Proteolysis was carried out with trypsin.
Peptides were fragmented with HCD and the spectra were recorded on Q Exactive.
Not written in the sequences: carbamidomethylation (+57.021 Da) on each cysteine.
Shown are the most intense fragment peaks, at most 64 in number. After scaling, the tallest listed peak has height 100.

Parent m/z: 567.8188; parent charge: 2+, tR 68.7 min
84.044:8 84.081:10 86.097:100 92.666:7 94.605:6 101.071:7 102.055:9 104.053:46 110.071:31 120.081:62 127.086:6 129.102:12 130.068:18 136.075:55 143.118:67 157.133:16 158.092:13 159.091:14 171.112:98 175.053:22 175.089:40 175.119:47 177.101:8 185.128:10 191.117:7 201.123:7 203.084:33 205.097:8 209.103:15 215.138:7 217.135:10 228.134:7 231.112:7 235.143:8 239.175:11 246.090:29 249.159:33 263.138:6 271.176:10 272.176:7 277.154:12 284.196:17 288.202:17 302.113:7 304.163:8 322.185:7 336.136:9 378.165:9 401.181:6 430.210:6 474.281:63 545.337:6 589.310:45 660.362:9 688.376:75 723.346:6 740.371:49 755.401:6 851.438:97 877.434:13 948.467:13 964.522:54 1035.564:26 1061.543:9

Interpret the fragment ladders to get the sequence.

With m/z 567.8188 and charge 2+, the precursor has a neutral mass of 1133.623 Da.

From the C-terminus, the y series, with water plus one proton (19.018) as its origin:
y1 175.119: +156.101 = R
y2 288.202: +113.083 = L/I
y3 474.281: +186.079 = W
y4 589.310: +115.029 = D
y5 688.376: +99.066 = V
y6 851.438: +163.062 = Y
y7 964.522: +113.084 = L/I
y8 1035.564: +71.042 = A
Remainder from the last y ion to MH+: 99.07 = V

We read the b series from the N-terminus, starting from a proton (1.007):
b2 171.112: +170.105 = a gap consistent with A + V, or G + L/I
b3 284.196: +113.084 = L/I

VALYVDWIR matches; calculated mass 1133.623 Da. These steps cannot tell L from I.

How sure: 0.99
Peak labels: 86.097 [imm(L/I)], 136.075 [imm(Y)], 143.118 [a2+], 157.133 [int(AL-CO)], 158.092 [y1-NH3+], 159.091 [imm(W)], 171.112 [b2+], 175.119 [y1+], 185.128 [int(AL)], 235.143 [int(YV-CO)], 249.159 [int(LY-CO)], 263.138 [int(YV)], 271.176 [y2-NH3+], 277.154 [int(LY)], 284.196 [b3+], 288.202 [y2+], 302.113 [int(DW)], 378.165 [int(YVD)], 401.181 [int(VDW)], 474.281 [y3+], 589.310 [y4+], 688.376 [y5+], 851.438 [y6+], 964.522 [y7+], 1035.564 [y8+]
Probably mixed in: MAVGFMLAHPYGFTR (3+), giving 203.084 [b2+], 740.371 [y6+], 877.434 [y7+], 948.467 [y8+], 1061.543 [y9+]